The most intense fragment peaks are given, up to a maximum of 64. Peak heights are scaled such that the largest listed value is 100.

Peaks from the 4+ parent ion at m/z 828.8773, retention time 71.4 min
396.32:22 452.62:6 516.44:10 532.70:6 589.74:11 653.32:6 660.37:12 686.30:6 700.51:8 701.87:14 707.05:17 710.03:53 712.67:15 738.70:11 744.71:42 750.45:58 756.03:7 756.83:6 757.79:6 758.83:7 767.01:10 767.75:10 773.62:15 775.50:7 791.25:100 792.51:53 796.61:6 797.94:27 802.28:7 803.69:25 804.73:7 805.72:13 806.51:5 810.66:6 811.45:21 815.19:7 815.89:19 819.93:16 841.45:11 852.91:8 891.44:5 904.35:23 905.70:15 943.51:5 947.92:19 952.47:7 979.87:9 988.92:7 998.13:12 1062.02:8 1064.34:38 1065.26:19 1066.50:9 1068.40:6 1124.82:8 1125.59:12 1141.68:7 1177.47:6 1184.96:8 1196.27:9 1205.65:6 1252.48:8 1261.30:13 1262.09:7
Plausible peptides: {"[+229.1629]-EAQQGSNSC[+57.0215]QVNNGGC[+57.0215]SQLC[+57.0215]LPTSETTR": "fairly confident"}
Mods: a TMT 6/10/11-plex tag on the N-terminus, carbamidomethylation on C9, carbamidomethylation on C16 and carbamidomethylation on C20
Elemental formula: C126[13C]4H215N42[15N]O52S3
Calculated monoisotopic mass: 3311.4768 Da
Precursor mass error: +1.0 ppm
Bonds covered: 11 of 27
From protein: Low-density lipoprotein receptor-related protein 1B (Lrp1b, Q9JI18)
Organism: Mus musculus
Residues whose order the peaks leave open: E1-Q4, G5-N7, C9-Q10, N12-G14, G15-S17, P22-R28
Fragment assignments:
791.25 → y(7)
396.32 → y(7)²⁺
904.35 → y(8)
452.62 → y(8)²⁺
1064.34 → y(9)
532.70 → y(9)²⁺
1177.47 → y(10)
653.32 → y(11)²⁺
805.72 → y(14)²⁺
947.92 → y(17)²⁺
1141.68 → y(20)²⁺
1184.96 → y(21)²⁺
686.30 → b(4)
660.37 → b(10)²⁺
710.03 → b(11)²⁺
1068.40 → b(18)²⁺
1124.82 → b(19)²⁺
1261.30 → b(21)²⁺
1252.48 → b(21)-H2O²⁺
802.28 → a(6)
1065.26 → y(9)+i

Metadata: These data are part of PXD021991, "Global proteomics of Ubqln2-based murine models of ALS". The study's record names Homo sapiens and Mus musculus. Recorded for this sample: material: hippocampus; tmt channels: Ubqln2 knockout and wild type littermates mixed; method: TMT10-plex SPS-MS3, Orbitrap Fusion; fraction: 7. Protease used: trypsin. Ion dissociation was performed by CID. Fragments were measured at unit resolution, so match them within 0.5 m/z.